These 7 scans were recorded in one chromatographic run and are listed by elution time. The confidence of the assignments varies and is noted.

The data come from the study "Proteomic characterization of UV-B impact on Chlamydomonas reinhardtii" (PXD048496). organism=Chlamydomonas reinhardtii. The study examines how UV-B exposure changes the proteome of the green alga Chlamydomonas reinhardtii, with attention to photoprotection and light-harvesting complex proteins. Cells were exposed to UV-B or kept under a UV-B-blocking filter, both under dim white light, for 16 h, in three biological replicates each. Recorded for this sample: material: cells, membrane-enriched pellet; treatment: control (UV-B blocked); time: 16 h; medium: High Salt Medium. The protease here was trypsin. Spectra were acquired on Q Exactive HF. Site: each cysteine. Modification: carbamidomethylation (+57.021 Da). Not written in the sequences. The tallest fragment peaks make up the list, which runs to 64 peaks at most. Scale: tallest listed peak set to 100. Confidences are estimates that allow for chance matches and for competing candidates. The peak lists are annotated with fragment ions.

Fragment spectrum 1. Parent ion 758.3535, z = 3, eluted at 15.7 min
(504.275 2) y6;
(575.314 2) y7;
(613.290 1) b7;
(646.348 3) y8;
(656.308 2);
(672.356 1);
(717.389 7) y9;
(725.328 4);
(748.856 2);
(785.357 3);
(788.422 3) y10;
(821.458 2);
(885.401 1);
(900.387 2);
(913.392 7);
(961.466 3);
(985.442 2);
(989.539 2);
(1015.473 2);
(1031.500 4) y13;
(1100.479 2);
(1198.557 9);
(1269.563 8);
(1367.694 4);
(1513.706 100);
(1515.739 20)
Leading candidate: AAEQAAAAAGAGGDEDGAAAAAAAAGSK isolated at M+1, good
Formula: C90H146N30O39
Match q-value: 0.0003
Observed mass: 2272.039 Da (M+1 peak)

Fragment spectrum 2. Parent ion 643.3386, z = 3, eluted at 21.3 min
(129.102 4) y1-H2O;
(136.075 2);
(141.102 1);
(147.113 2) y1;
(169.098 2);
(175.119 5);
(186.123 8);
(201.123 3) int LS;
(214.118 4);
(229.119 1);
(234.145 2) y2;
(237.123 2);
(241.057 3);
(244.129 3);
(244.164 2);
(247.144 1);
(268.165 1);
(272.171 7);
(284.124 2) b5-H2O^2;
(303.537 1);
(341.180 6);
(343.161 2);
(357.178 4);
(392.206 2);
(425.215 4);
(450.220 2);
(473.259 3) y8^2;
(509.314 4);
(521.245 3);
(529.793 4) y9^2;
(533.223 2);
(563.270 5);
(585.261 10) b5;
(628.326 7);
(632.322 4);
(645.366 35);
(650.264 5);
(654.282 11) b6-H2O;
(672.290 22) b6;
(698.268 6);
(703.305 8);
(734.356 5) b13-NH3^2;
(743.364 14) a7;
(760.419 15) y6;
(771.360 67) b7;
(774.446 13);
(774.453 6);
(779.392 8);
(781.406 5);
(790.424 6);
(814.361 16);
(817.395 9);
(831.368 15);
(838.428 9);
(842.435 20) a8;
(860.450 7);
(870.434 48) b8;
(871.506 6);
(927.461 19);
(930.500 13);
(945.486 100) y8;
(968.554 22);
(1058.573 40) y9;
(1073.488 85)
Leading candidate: (+27.99)-VREGDSVVIGQCRPLSK, fair
Observed mass: 1926.994 Da

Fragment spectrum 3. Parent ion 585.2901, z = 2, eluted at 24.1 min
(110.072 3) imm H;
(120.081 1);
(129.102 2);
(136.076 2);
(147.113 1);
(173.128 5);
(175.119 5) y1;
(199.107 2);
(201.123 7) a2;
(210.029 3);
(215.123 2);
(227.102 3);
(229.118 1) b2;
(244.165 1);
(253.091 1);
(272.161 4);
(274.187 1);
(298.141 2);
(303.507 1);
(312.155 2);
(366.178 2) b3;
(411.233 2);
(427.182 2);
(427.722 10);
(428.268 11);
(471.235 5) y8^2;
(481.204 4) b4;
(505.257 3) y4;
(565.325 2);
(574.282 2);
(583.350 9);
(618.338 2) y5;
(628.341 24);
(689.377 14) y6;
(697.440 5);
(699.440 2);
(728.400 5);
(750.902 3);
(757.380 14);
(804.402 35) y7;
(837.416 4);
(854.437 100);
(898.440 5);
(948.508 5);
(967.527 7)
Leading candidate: (+27.99)-SLHDAICVAR, good
Formula: C48H80N16O16S
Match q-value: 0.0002
Observed mass: 1168.566 Da

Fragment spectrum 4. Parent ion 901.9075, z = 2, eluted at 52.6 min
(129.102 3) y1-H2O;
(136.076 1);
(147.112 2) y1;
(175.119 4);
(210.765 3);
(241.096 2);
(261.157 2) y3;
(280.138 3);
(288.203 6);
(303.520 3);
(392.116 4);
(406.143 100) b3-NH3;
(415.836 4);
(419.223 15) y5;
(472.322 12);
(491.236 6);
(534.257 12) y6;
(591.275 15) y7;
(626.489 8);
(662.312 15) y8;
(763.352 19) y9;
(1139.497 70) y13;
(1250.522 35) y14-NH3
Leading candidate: QFM(+15.99)IQGGDFTAGN(+0.98)GTGGK, good
Formula: C76H115N21O28S
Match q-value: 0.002
Observed mass: 1801.800 Da

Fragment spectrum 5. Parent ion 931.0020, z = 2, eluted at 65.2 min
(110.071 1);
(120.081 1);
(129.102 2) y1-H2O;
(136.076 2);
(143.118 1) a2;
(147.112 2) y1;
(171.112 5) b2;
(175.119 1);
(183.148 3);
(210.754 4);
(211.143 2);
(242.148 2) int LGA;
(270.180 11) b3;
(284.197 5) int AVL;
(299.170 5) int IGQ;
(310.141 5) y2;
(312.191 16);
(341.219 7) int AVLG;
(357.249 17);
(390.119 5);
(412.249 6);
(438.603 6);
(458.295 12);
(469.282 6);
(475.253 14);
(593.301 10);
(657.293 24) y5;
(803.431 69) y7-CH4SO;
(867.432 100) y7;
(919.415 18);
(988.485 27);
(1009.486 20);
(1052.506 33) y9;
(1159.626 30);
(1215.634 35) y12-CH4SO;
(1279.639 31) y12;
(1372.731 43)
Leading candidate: VAVLGAAGGIGQPLSM(+15.99)LM(+31.99)K, tentative
Observed mass: 1859.989 Da

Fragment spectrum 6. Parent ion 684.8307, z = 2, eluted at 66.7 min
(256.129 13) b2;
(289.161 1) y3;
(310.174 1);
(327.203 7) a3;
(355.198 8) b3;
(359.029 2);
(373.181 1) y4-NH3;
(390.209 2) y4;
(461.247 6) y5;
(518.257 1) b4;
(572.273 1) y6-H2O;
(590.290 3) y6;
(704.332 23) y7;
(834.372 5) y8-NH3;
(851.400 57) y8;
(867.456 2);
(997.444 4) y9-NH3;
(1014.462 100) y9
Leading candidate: (+27.99)-INVYFNEATGGR, good
Formula: C60H89N17O20
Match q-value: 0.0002
Observed mass: 1367.647 Da

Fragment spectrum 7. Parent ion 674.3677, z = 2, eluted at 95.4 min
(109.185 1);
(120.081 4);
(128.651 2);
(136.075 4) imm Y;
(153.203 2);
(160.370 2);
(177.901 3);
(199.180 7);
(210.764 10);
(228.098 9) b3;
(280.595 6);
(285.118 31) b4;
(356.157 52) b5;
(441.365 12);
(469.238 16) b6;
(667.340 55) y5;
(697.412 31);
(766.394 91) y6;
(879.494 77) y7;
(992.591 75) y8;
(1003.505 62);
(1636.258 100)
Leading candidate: (+27.99)-GAAGALLVYDITR, fair
Observed mass: 1346.721 Da